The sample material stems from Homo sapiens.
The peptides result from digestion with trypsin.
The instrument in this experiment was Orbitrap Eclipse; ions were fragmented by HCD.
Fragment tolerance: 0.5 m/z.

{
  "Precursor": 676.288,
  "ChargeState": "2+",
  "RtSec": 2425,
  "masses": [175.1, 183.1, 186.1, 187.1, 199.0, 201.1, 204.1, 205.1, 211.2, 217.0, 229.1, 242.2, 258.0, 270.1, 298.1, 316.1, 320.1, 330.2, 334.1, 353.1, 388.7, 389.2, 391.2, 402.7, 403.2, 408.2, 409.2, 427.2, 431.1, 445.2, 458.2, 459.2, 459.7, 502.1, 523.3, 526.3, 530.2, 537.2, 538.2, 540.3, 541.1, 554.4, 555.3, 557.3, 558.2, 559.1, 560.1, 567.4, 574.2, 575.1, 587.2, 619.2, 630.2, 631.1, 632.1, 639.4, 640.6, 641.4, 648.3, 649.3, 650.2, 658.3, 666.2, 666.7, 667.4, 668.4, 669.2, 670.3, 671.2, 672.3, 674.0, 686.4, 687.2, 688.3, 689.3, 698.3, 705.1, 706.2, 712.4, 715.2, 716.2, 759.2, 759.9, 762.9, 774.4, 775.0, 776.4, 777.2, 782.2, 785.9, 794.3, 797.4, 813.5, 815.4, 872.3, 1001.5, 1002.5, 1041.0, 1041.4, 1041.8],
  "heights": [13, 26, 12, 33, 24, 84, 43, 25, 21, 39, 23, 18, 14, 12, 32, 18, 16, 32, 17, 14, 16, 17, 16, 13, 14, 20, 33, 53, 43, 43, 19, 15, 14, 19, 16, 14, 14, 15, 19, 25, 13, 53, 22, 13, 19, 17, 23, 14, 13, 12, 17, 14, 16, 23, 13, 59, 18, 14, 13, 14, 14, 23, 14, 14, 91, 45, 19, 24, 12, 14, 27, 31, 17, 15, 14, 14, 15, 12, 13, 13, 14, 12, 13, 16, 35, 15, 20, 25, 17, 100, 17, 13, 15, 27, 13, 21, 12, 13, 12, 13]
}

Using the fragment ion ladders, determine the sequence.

Precursor m/z 676.288 at 2+ works out to 1350.561 Da neutral mass.

In the y series, reading runs from the C-terminus and begins at water plus a proton (19.018):
y2 204.1: +185.1 = a mass that would fit A + N, or G + K/Q
y4 408.2: +204.1 = a mass that would fit C + T, or F + G, or G + M(+15.99)
y5 537.2: +129.0 = E
y6 666.2: +129.0 = E
y7 794.3: +128.1 = K/Q
Subtract the last y ion from the whole peptide (MH+): 557.3 = an unresolved gap

b-ion ladder, read starting at the N-terminus, from a single proton (1.007):
b2 229.1: +228.1 = a mass that would fit D + L/I, or E + V, or M + P, or N + N
b3 316.1: +87.0 = S
b4 445.2: +129.1 = E
b5 558.2: +113.0 = L/I
b6 686.4: +128.2 = K/Q
b7 815.4: +129.0 = E
b? 1001.5: +186.1 = a mass that would fit W, or A + D, or E + G, or S + V
What is left from the last b ion to MH+ less water: 332.1 = an unresolved gap

Joining the ladders at b 1001.5 and y 408.2: 57.1 = G
Joining the ladders at b 1001.5 and y 204.1: 147.0 = a gap consistent with F, or M(+15.99)

The steps fix <228.1>SEL(K/Q)EEG<147.0><185.1>, where a mass stands for residues that they leave open. Leu and Ile weigh the same, so both are written L.

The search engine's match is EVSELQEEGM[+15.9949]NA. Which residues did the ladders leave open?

EV accounts for the 228.1 gap (calc. 228.111).
M[+15.9949] accounts for the 147.0 gap (calc. 147.035).
NA accounts for the 185.1 gap (calc. 185.080).
Total: 1350.561 Da calculated, 1350.561 Da from the precursor.

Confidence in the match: confident
Fragment annotation: 204.1 y2; 408.2 y4; 537.2 y5; 666.2 y6; 794.3 y7; 229.1 b2; 316.1 b3; 445.2 b4; 558.2 b5; 686.4 b6; 815.4 b7; 1001.5 b9; 186.1 y2-H2O; 211.2 b2-H2O; 298.1 b3-H2O; 427.2 b4-H2O; 540.3 b5-H2O; 797.4 b7-H2O; 201.1 a2; 667.4 p-H2O++; 687.2 b6 isotope; 1002.5 b9 isotope